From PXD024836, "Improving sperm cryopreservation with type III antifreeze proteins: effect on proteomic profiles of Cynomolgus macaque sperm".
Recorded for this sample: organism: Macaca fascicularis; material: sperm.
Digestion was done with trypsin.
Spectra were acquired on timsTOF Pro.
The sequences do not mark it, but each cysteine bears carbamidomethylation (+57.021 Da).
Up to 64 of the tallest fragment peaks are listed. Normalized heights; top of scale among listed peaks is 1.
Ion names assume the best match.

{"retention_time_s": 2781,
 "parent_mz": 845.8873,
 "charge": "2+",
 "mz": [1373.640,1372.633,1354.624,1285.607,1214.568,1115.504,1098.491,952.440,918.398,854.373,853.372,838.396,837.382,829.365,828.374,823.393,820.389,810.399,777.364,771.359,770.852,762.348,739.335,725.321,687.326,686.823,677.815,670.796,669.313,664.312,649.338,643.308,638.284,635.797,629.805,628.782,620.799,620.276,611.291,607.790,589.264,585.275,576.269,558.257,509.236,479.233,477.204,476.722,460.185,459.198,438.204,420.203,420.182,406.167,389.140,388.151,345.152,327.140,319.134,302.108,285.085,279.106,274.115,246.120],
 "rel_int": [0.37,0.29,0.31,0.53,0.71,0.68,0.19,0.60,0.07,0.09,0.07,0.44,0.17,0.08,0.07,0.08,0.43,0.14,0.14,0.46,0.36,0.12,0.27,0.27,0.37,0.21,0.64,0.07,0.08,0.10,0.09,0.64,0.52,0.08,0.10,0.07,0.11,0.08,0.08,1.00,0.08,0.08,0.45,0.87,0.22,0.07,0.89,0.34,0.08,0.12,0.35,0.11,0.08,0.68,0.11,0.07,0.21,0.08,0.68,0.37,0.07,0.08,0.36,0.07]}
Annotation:
y2 319.13
y3 406.17
y4 477.20
y5 576.27
y6 739.34
y7 853.37
b4 438.20
b5 509.24
b6 638.28
b7 725.32
b8 838.40
b9 952.44
b9++ 476.72
b10 1115.50
b10++ 558.26
b11 1214.57
b11++ 607.79
b12 1285.61
b12++ 643.31
b13 1372.63
b13++ 686.82
y2-NH3 302.11
y3-H2O 388.15
y3-NH3 389.14
y4-H2O 459.20
y4-NH3 460.19
b4-H2O 420.20
b6-H2O 620.28
b8-H2O 820.39
b10-NH3 1098.49
b13-H2O 1354.62
b13-H2O++ 677.82
b14-H2O++ 770.85
b14-NH3++ 771.36
a8 810.40
precursor-NH3++ 837.38
SW-CO internal 246.12
SW internal 274.12
ASW-H2O internal 327.14
ASW internal 345.15
b13 isotope 1373.64
Candidates:
* NHSVAESLNYVASWN, 99%
Modifications: none; Elemental formula: C74H107N21O25; Precursor mass error: -8.7 ppm; Backbone bonds with an ion: 10 of 14; Neutral mass: 1689.760 Da; Peptide ends: one end was not made by the enzyme